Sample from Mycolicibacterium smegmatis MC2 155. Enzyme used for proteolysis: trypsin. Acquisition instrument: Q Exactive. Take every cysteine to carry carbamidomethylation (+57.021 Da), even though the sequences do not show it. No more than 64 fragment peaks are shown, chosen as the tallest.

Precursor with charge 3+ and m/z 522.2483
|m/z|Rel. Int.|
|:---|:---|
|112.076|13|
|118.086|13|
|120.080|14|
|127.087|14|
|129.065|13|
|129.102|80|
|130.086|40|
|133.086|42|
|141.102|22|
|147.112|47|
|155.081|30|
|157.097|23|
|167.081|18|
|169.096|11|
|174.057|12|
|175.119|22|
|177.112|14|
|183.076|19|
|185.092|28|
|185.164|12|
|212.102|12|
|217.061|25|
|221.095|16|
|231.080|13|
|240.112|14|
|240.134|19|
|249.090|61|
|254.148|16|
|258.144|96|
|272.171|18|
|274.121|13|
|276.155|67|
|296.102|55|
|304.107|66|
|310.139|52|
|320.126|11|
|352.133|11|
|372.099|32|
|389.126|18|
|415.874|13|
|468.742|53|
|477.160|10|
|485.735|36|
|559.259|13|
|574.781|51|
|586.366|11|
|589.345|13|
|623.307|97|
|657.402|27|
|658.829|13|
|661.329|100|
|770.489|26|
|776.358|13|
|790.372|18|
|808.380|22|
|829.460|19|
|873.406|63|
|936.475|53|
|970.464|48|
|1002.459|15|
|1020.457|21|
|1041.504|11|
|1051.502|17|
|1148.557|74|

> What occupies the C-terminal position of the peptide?
Lysine (K)

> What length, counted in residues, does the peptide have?
The peptide is 13 residues long.

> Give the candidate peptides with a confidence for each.
M[+15.9949]TAPPDLREFDEK - 99%

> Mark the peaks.
ion	m/z
y1 +K	147.112
y2 +E	276.155
y7	936.475
y7++	468.742
y8 +D	1051.502
y9 +P	1148.557
y9++	574.781
y10++ +P	623.307
y10+++	415.874
y11++ +A	658.829
b2 +M[+15.9949]T	249.090
b3 +A	320.126
y1-H2O	129.102
y1-NH3	130.086
y2-H2O	258.144
b2-CH4SO	185.092
b2-H2O	231.080
a2	221.095
internal PPD	310.139
Imm-F	120.080